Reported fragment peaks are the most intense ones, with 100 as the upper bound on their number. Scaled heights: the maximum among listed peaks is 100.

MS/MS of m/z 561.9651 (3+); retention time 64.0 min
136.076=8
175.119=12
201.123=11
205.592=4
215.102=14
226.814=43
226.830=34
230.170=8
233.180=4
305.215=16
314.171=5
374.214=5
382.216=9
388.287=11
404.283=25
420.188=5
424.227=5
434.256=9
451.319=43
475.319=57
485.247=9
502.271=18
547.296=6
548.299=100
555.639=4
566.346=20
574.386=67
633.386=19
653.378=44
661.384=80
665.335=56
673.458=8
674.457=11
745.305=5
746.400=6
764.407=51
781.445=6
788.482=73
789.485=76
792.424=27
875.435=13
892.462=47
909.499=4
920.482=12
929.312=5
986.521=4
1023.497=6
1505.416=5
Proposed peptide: (+304.21)-ENLMQVYQQAR (99%)
Chemical formula: C66[13C]7H119N19[15N]2O22S | Mass error: -0.0 ppm | Matched intensity: 44% | Backbone bonds with an ion: 9 of 10 | Precursor neutral mass: 1682.873 Da | Residues whose order the peaks leave open: Q9-A10
Peak assignments: 548.299 (b2), 661.384 (b3), 665.335 (y5), 764.407 (y6), 892.462 (y7), 792.424 (b4), 633.386 (a3), 502.271 (y4), 305.215 (whole tag), 875.435 (y7-NH3), 920.482 (b5), 175.119 (y1), 485.247 (y4-NH3), 434.256 (b1), 136.076 (immonium Y), 1023.497 (y8), 374.214 (y3), 420.188 (internal YQQ)

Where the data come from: Digestion enzyme: trypsin. Instrument used: Orbitrap Fusion Lumos.